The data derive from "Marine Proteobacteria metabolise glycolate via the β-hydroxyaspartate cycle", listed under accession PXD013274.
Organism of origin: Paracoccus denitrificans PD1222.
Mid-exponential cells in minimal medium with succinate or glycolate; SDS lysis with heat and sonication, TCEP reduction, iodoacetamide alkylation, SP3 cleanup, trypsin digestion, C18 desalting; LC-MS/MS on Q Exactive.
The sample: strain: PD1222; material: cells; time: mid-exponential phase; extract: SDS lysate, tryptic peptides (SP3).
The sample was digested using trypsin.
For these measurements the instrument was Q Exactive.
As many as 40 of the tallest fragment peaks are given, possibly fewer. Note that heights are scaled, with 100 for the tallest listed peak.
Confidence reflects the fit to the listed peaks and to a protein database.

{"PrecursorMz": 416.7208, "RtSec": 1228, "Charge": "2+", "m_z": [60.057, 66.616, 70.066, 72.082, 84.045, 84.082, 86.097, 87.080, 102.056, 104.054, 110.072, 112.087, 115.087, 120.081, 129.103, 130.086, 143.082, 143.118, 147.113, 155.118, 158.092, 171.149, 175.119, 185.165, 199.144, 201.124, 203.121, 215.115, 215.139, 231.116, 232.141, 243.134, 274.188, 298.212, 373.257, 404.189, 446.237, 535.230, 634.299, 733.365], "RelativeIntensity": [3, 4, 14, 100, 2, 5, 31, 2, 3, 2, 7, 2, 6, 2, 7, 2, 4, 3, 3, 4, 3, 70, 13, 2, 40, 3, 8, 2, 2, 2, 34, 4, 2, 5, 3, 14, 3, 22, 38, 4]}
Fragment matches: imm V at 72.082, imm M at 104.054, imm R-NH3 at 112.087, y1-NH3 at 158.092, a2 at 171.149, y1 at 175.119, b2 at 199.144, internal-VM-CO at 203.121, y2-NH3 at 215.115, internal-VM at 231.116, y2 at 232.141, b3 at 298.212, y4 at 404.189, y5 at 535.230, y6 at 634.299, y7 at 733.365
Putative peptide: VVVMGDGR
Confidence: 99%
Next best: none
Mods: none
Molecular formula: C34H61N11O11S
Calculated monoisotopic mass: 831.4273 Da
Intensity explained: 75%
Backbone bonds with an ion: 6 of 7
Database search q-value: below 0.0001
Organism: Paracoccus denitrificans
Precursor neutral mass: 831.427 Da